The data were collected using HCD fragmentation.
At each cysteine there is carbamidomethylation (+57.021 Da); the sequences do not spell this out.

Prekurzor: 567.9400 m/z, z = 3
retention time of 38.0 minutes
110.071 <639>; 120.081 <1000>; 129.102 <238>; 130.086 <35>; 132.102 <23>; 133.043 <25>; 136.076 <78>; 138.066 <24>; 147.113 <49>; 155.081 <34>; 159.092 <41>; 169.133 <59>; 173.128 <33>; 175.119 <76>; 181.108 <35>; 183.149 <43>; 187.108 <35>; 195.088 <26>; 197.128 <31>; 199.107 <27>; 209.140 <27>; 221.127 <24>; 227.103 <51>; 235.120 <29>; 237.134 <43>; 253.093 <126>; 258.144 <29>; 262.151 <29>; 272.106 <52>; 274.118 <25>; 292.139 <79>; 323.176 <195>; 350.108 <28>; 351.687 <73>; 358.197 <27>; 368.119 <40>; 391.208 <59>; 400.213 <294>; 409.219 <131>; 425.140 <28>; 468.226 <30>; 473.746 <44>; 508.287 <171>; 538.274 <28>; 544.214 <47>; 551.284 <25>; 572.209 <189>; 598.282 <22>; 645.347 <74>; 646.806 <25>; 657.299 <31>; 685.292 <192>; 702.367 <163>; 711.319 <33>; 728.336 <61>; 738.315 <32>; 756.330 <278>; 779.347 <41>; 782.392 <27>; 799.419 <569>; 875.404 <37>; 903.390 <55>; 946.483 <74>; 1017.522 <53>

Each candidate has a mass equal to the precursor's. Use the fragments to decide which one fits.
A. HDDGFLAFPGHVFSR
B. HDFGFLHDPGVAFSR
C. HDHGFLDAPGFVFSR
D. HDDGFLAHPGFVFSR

Answer: A

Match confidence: very likely, 90%
Assignments:
110.07  imm(H)
120.08  imm(F)
155.08  PG internal
175.12  y1
195.09  GH internal
209.14  HV-CO internal
237.13  HV internal
253.09  b2
262.15  y2
292.14  PGH internal
323.18  y5^2
350.11  b3-H2O
351.69  y6^2
368.12  b3
391.21  y3-H2O
400.21  y7^2
409.22  y3
425.14  b4
473.75  y8^2
508.29  y4
538.27  PGHVF internal
544.21  a5
572.21  b5
645.35  y5
657.30  a6
685.29  b6
702.37  y6
728.34  a7
738.32  b7-H2O
756.33  b7
782.39  y7-NH3
799.42  y7
875.40  a8
903.39  b8
946.48  y8
1017.52  y9